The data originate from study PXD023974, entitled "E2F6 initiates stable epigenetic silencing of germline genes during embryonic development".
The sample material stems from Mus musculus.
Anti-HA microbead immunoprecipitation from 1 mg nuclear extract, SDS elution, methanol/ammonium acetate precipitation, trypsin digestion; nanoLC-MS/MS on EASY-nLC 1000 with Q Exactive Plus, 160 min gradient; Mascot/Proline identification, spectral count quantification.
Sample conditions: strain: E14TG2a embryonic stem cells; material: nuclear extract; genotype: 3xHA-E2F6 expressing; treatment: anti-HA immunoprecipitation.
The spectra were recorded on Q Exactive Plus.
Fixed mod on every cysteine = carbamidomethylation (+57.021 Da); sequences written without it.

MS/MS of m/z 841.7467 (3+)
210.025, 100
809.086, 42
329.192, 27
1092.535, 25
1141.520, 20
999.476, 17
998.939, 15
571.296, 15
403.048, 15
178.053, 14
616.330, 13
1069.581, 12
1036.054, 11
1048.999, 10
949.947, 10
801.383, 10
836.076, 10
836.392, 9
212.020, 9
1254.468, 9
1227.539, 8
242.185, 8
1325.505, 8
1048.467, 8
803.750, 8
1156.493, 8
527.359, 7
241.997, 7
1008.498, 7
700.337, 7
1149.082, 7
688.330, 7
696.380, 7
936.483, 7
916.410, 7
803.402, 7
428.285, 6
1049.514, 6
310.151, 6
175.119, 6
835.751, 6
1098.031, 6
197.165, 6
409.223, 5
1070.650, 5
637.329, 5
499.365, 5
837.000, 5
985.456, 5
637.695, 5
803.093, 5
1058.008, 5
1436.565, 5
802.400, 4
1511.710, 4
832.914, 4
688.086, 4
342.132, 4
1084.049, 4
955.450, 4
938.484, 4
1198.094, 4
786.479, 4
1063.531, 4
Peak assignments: y1 at 175.119; y3 at 329.192; y6 at 571.296; y7 at 700.337; y8 at 801.383; y9 at 916.410; y12 at 1254.468; y13 at 1325.505; y20++ at 998.939; y21++ at 1048.467; y23++ at 1141.520; b2 at 242.185; b4 at 428.285; b5 at 527.359; b8 at 786.479; b11 at 1070.650; b22++ at 1098.031; y12-H3PO4 at 1156.493; y13-H3PO4 at 1227.539; y14-NH3 at 1436.565; y20-H3PO4++ at 949.947; y21-H3PO4++ at 999.476; y23-H3PO4++ at 1092.535; y24-H3PO4++ at 1149.082; a5 at 499.365; precursor-H3PO4+++ at 809.086; precursor-H2O+++ at 835.751; precursor-NH3+++ at 836.076
Rank 1: KISVVSATKGVQAGNS[Phospho]DTEGGQPGR
Assignment confidence: 98%
Other possibilities: none close
PTMs: phosphorylation on S16 | Elemental formula: C100H172N33O41P | Calculated monoisotopic mass: 2522.2126 Da | Bond coverage: 13 of 24 | Source protein: Apoptotic chromatin condensation inducer in the nucleus (Acin1, Q9JIX8) | Position in protein: 823-847 | Species: Mus musculus | Residues whose order the peaks leave open: K1-I2, S3-V4, S6-T8, K9-V11, G14-S16, G20-Q22, P23-G24